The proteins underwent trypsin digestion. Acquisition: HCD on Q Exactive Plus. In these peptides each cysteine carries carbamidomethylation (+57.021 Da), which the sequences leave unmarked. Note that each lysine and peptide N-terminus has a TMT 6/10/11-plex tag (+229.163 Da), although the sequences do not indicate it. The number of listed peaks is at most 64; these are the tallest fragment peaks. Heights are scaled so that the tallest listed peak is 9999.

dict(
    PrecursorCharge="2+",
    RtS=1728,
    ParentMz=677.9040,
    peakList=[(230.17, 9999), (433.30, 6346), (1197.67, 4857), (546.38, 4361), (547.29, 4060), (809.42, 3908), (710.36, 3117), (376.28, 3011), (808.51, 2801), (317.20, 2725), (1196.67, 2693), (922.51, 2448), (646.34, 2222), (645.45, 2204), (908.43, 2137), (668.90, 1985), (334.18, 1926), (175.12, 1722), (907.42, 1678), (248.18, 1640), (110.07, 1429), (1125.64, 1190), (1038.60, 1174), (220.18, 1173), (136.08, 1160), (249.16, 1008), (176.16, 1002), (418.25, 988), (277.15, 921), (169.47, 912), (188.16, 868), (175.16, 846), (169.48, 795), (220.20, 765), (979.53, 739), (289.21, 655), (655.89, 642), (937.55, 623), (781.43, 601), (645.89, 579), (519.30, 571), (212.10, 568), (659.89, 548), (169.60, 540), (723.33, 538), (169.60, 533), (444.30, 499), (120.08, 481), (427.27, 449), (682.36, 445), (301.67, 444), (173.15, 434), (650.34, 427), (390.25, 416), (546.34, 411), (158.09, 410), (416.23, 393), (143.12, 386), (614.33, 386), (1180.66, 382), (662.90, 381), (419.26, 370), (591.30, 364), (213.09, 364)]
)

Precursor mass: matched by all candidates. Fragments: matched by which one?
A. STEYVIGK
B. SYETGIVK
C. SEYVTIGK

The answer is STEYVIGK, option A. The b and y ions that match come to 14 for A, 6 for B and 8 for C.

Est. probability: 99%
Fragment ions:
230.17	intact tag
433.30	y2
546.38	y3
547.29	b3
809.42	b5
710.36	b4
376.28	y1
808.51	y5
317.20	b1
922.51	b6
645.45	y4
668.90	p-18(2+)
1038.60	y7
136.08	imm Y
418.25	b2
979.53	b7
289.21	a1
937.55	y6
781.43	a5
519.30	a3
682.36	a4
390.25	a2